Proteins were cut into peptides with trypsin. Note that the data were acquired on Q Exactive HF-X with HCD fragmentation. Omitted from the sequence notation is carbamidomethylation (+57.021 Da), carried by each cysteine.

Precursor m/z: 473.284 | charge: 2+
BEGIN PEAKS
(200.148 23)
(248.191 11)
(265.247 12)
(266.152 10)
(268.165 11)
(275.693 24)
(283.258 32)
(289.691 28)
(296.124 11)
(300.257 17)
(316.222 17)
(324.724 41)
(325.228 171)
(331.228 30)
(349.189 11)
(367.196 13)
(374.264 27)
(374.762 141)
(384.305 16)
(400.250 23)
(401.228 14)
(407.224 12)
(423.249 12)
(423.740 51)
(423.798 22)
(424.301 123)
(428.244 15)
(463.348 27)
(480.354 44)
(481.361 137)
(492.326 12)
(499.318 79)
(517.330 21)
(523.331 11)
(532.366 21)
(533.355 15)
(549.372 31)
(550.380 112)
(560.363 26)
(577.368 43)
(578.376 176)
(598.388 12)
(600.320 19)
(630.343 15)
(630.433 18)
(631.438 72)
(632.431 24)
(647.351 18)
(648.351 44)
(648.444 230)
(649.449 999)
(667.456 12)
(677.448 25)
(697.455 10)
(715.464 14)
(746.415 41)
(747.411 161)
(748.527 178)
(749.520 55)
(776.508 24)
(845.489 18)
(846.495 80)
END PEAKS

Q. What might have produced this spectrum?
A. VVVS[Phospho]PTK[Label:2H(4)]K[Label:2H(4)]
Confidence in the match: near certain, 99%

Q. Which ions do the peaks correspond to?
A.
y2 283.258
y3 384.305
y4 481.361
y5 648.351
y6 747.411
y7 846.495
y2-H2O 265.247
y4-H2O 463.348
y5-H3PO4 550.380
y5-H2O 630.343
y5-H3PO4(2+) 275.693
y6-H3PO4 649.449
y6-H3PO4(2+) 325.228
y7-H3PO4 748.527
y7-H3PO4(2+) 374.762
b7-H3PO4 697.455
parent-H3PO4(2+) 424.301
internal PTK[Label:2H(4)] 331.228

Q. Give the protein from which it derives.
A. Nucleolin (NCL, P19338), residues 64 to 71.

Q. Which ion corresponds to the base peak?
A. Ion y6-H3PO4 is the peak at m/z 649.449: the last 6 residues (VSPTKK), charge 1+ after loss of phosphoric acid.

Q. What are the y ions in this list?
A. y2, y3, y4, y5, y6 and y7.